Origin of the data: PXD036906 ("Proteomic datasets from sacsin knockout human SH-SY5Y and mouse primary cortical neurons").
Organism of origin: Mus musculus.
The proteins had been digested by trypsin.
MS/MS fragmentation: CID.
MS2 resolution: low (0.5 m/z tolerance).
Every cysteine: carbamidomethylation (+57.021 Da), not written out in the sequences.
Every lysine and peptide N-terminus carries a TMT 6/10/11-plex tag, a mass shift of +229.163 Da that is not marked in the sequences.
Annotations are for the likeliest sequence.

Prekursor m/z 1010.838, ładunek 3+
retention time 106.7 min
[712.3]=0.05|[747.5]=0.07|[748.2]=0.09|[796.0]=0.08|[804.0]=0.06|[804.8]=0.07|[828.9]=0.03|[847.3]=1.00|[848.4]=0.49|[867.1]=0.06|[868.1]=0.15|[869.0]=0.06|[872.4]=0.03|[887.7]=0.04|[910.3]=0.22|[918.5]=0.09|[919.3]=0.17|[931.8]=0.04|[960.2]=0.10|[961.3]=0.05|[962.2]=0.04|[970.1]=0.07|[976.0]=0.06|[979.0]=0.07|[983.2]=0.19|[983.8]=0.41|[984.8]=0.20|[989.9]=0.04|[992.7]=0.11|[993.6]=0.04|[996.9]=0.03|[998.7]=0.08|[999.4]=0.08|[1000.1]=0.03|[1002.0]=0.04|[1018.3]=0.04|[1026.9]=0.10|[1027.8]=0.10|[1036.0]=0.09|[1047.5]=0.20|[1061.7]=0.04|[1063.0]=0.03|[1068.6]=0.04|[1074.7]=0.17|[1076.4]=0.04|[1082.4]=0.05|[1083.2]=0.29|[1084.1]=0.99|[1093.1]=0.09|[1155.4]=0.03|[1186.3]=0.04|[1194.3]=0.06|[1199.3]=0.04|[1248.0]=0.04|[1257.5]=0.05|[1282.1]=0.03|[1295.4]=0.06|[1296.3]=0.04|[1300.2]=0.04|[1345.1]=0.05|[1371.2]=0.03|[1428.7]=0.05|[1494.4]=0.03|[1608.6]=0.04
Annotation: 847.3 y7+; 848.4 y7+ iso1; 868.1 b13++; 910.3 b14-H2O++ or b14-NH3++; 919.3 b14++; 960.2 y8+; 961.3 y8+ iso1; 983.8 b15-H2O++; 992.7 b15++; 1026.9 b16-H2O++; 1036.0 b16++; 1047.5 y9+; 1082.4 y19++; 1194.3 y10+; 1295.4 y11+; 1296.3 y11+ iso1; 1371.2 b22++; 1428.7 b23++
First choice: IVDFYPEDTNALQTFSIPTMEVDR
Estimated confidence: 90%
Matched intensity: 46%
Backbone bonds with an ion: 8 of 23
Species: Mus musculus
Residues whose order the peaks leave open: I1-Y5, P6-Q13, P18-V22